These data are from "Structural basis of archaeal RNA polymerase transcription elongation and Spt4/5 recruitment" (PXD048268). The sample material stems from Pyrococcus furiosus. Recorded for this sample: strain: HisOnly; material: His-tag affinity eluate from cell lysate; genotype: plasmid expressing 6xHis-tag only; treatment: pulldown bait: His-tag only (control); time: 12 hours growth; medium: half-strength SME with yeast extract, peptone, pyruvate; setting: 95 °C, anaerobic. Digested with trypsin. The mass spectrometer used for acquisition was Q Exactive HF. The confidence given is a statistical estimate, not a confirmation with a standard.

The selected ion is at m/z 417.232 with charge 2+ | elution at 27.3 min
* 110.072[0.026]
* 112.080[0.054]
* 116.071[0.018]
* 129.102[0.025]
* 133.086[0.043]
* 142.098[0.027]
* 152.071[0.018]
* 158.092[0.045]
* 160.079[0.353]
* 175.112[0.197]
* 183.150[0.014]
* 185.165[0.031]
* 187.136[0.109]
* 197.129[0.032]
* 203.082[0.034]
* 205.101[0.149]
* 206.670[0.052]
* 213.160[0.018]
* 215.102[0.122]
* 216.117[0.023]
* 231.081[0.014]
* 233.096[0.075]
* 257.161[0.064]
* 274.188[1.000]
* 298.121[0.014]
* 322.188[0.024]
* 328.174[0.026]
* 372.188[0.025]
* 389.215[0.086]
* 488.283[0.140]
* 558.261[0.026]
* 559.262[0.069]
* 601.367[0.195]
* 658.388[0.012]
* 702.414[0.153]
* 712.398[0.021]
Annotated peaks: 158.092 y1-NH3 | 185.165 internal-IV-CO | 205.101 a2 | 213.160 internal-IV | 215.102 internal-VD | 233.096 b2 | 257.161 y2-NH3 | 274.188 y2 | 372.188 y3-NH3 | 389.215 y3 | 488.283 y4 | 601.367 y5 | 702.414 y6
Peptide call: MTIVDVR
ID confidence: 99%
Chemical formula: C35H64N10O11S
Monoisotopic mass: 832.4477 Da
Share of listed intensity explained: 63%
Bond coverage: 5 of 6
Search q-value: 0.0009
Observed mass: 832.449 Da
Order taken from the database: V6-R7